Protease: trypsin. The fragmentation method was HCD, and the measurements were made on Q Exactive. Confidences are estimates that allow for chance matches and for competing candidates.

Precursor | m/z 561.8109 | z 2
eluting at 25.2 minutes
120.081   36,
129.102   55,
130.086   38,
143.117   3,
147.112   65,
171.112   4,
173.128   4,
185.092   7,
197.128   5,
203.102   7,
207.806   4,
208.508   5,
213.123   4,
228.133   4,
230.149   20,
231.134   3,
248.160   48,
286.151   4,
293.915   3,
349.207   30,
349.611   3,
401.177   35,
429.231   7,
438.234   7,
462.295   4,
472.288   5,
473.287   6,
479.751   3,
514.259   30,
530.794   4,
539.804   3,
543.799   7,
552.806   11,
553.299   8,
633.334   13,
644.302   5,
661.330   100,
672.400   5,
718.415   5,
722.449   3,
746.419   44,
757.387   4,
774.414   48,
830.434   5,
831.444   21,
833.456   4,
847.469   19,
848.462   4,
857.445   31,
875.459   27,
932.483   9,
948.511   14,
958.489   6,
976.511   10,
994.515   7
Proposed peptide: REDLFITTK
Reliability: 0.90
Also possible: REDIFITTK (confidence 0.10)
Modified residues: none
Formula: C50H83N13O16
Theoretical neutral mass: 1121.6081 Da
Precursor error: -0.7 ppm
Backbone bonds with an ion: 7 of 8
Precursor neutral mass: 1121.607 Da
Order not shown by the fragments: R1-E2
Identified fragments, assuming the first:
- 147.11: y1
- 248.16: y2
- 349.21: y3
- 462.30: y4
- 722.45: y6
- 286.15: b2
- 401.18: b3
- 514.26: b4
- 661.33: b5
- 774.41: b6
- 875.46: b7
- 438.23: b7 2+
- 976.51: b8
- 129.10: y1-H2O
- 130.09: y1-NH3
- 230.15: y2-H2O
- 231.13: y2-NH3
- 948.51: y8-H2O
- 644.30: b5-NH3
- 757.39: b6-NH3
- 857.45: b7-H2O
- 429.23: b7-H2O 2+
- 958.49: b8-H2O
- 479.75: b8-H2O 2+
- 633.33: a5
- 746.42: a6
- 847.47: a7
- 552.81: prec-H2O 2+
- 553.30: prec-NH3 2+
- 185.09: internal TT-H2O
- 203.10: internal TT
- 120.08: immonium F